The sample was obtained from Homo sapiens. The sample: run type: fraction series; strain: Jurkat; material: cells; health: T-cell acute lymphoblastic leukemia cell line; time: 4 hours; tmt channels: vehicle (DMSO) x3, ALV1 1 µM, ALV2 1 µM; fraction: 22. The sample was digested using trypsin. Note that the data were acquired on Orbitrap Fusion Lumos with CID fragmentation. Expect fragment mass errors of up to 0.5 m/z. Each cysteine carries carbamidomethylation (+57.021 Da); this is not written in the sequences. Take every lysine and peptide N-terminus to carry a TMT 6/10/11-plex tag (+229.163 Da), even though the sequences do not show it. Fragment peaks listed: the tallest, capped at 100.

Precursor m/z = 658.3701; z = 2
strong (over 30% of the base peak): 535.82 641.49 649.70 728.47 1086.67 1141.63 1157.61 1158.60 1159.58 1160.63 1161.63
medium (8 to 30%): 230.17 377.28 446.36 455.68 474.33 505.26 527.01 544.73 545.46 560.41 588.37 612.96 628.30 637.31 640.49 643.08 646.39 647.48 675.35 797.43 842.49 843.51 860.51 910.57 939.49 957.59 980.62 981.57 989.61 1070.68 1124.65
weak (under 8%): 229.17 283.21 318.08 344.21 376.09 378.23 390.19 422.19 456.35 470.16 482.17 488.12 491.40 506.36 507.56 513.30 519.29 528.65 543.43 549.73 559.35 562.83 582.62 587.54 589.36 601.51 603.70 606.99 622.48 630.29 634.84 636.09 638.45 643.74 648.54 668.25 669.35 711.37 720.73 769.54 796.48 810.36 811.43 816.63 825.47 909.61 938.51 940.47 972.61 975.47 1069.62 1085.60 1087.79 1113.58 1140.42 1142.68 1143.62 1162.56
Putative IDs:
1. PFNSPANLAR (prob. 0.99)
Mods: only the fixed ones | Molecular formula: C56[13C]4H95N16[15N]O16 | Precursor error: +0.7 ppm | Protein: Zinc finger protein 574 (ZNF574, Q6ZN55) | Order not fixed by the main ion series: P5-A6
Fragment annotation: 229.17 = y2-NH3, 446.36 = a2, 474.33 = b2, 560.41 = a3, 588.37 = b3, 589.36 = b3 M+1, 641.49 = y6, 649.70 = prec-H2O(2+), 675.35 = b4, 728.47 = y7, 842.49 = y8, 843.51 = b6, 939.49 = b7-H2O, 957.59 = b7, 972.61 = y9-NH3, 989.61 = y9, 1070.68 = b8, 1124.65 = b9-NH3, 1141.63 = b9, 1142.68 = b9 M+1